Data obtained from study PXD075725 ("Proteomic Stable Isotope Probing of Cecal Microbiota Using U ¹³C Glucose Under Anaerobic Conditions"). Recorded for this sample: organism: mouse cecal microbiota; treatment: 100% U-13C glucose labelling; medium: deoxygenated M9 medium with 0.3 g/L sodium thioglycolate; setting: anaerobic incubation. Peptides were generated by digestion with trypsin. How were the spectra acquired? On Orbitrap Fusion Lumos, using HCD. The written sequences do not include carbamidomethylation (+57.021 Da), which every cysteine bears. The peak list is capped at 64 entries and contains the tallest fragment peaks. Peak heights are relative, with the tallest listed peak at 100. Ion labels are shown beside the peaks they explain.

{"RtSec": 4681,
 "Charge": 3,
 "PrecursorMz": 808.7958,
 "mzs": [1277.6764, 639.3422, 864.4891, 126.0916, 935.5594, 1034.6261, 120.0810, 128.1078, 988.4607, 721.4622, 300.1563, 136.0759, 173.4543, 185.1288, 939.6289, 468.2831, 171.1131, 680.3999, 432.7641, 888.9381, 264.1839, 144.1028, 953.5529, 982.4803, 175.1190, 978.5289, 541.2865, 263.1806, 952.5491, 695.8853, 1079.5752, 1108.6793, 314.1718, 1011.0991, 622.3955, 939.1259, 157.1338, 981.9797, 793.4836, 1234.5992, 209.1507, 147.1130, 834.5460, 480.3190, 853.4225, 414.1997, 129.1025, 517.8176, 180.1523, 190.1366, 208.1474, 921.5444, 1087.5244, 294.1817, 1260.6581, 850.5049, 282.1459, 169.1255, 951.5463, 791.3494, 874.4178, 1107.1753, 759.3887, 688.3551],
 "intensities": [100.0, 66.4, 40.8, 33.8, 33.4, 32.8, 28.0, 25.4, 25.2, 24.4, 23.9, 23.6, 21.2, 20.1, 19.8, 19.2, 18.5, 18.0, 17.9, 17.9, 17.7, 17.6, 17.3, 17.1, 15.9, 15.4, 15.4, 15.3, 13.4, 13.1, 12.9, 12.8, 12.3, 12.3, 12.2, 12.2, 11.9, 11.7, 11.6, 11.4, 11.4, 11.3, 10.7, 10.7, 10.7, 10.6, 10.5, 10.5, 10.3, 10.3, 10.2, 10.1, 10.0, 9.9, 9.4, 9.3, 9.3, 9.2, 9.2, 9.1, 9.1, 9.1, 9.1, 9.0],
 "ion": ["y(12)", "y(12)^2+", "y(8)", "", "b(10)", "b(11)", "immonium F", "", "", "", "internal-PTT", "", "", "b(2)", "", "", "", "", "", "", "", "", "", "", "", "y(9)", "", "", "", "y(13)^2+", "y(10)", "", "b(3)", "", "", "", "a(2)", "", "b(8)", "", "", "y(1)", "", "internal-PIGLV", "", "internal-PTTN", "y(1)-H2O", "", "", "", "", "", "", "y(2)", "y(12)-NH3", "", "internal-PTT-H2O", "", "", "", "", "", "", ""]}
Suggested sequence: IAEPIGLVAAVIPTTNPTSTAIFK 90%
PTMs: none
Molecular formula: C112H186N26O33
Mass error: -0.8 ppm
Explained intensity: 44%
Backbone bonds with an ion: 11 of 23
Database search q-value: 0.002
Precursor neutral mass: 2423.366 Da
Order not fixed by the main ion series: I1-A2, P4-V8, P13-T14, P17-I22